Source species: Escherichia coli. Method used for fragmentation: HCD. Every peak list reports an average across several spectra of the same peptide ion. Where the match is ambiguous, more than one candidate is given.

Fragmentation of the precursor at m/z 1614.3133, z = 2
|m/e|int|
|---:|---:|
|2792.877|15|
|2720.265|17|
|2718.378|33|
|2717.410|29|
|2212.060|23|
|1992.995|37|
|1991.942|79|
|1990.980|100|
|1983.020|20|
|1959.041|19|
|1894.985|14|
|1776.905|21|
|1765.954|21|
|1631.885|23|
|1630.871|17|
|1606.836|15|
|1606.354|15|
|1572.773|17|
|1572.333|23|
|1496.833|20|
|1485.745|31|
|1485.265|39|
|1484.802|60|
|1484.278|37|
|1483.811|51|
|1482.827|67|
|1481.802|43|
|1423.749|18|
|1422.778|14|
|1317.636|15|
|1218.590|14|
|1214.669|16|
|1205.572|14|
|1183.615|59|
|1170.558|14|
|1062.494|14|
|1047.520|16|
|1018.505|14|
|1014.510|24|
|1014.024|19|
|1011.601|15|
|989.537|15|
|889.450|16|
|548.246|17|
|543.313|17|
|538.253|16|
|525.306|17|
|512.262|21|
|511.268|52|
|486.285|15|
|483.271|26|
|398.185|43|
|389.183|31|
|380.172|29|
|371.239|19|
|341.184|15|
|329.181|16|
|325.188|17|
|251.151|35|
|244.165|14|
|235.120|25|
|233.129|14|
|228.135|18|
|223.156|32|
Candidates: {"YPHLPYQFQASEN(deam)GLPMIETAAGLLNPVR": "55%", "YPHLPYQ(deam)FQASENGLPMIETAAGLLNPVR": "25%", "YPHLPYQFQ(deam)ASENGLPMIETAAGLLNPVR": "5%"}
Source protein: Chaperone protein HscA (hscA, P0A6Z1) | Location: 100-128
What each peak is under the best match:
ion	m/z
a2	233.129
y3	371.239
b3-H2O	380.172
b3	398.185
a4	483.271
b4	511.268
b4 iso1	512.262
y10	1011.601
y20-H2O^2	1018.505
y14	1481.802
y14 iso1	1482.827
y14 iso2	1483.811
y27^2	1484.278
y27^2 iso1	1484.802
y19	1983.020
y25	2717.410
y25 iso1	2718.378